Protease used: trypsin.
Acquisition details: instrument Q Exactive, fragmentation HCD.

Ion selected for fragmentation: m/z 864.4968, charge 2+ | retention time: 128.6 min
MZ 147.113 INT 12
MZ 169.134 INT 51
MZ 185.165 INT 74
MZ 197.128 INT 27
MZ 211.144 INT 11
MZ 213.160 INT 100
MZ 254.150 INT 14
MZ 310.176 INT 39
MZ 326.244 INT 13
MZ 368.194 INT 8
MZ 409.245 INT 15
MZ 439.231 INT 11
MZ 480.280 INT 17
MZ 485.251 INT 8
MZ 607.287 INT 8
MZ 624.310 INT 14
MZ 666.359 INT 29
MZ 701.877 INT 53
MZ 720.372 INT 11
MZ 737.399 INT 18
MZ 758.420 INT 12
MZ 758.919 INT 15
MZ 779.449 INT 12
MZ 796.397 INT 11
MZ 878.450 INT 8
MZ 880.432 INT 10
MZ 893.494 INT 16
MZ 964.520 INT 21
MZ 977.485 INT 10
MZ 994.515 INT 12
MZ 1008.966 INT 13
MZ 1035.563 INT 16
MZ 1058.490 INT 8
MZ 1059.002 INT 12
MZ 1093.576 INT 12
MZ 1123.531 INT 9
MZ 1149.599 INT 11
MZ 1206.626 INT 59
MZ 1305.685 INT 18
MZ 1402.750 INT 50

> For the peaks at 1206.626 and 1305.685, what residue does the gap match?
A gap of 99.059 fits valine (V), residue mass 99.068.

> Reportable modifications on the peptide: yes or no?
No modifications to list.

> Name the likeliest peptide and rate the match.
VILPVGNAANIWAVYK 99%

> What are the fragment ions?
y1 = 147.11, y2 = 310.18, y3 = 409.25, y4 = 480.28, y5 = 666.36, y6 = 779.45, y7 = 893.49, y8 = 964.52, y9 = 1035.56, y10 = 1149.60, y11 = 1206.63, y12 = 1305.69, y13 = 1402.75, y13++ = 701.88, y14++ = 758.42, b2 = 213.16, b3 = 326.24, a2 = 185.17, internal-PV-CO = 169.13, internal-PV = 197.13, internal-LP = 211.14, internal-PVG = 254.15, internal-PVGN = 368.19, internal-PVGNA = 439.23, internal-ANIW = 485.25, y14++ isotope = 758.92

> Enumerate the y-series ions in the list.
y1, y2, y3, y4, y5, y6, y7, y8, y9, y10, y11, y12, y13 and y14.

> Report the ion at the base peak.
m/z 213.160: b2, the first 2 residues (VI), charge 1+.

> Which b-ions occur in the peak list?
b2 and b3.

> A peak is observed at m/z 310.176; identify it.
At m/z 310.176: y2, corresponding to the last 2 residues (YK), charge 1+.